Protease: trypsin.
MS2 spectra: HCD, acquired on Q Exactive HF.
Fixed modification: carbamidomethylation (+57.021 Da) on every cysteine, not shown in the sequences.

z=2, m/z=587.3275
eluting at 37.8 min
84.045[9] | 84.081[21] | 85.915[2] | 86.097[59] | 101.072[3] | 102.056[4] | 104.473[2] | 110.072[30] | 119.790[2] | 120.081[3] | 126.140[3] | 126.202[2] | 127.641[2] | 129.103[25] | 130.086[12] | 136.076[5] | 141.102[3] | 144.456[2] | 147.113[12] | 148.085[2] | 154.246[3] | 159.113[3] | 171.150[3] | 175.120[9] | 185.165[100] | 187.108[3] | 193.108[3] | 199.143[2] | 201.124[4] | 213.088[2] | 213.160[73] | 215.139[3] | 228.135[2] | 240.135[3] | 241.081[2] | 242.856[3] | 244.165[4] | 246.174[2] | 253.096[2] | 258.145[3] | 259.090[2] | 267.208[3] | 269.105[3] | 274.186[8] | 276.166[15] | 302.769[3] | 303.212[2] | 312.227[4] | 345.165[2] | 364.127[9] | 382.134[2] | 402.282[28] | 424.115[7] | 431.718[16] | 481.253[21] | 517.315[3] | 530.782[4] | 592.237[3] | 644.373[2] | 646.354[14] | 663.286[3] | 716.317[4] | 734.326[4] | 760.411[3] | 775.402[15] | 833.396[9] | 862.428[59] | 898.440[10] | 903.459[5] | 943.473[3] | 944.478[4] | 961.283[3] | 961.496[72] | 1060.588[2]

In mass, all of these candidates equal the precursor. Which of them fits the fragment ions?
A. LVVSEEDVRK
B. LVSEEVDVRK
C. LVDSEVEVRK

Answer: A
Matches among the b and y ions: 13 for A, 8 for B and 7 for C.

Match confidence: 99%
Labelled peaks:
185.165  a2
213.160  b2
961.496  y8
862.428  y7
86.097  imm L/I
402.282  y3
129.103  y1-18
84.081  imm K-17
481.253  y8^2
431.718  y7^2
775.402  y6
646.354  y5
130.086  y1-17
147.113  y1
84.045  imm E-18
530.782  y9^2
102.056  imm E
944.478  y8-17
312.227  b3
187.108  int VS
517.315  y4
171.150  int VV-28
159.113  int VS-28
199.143  int VV
303.212  y2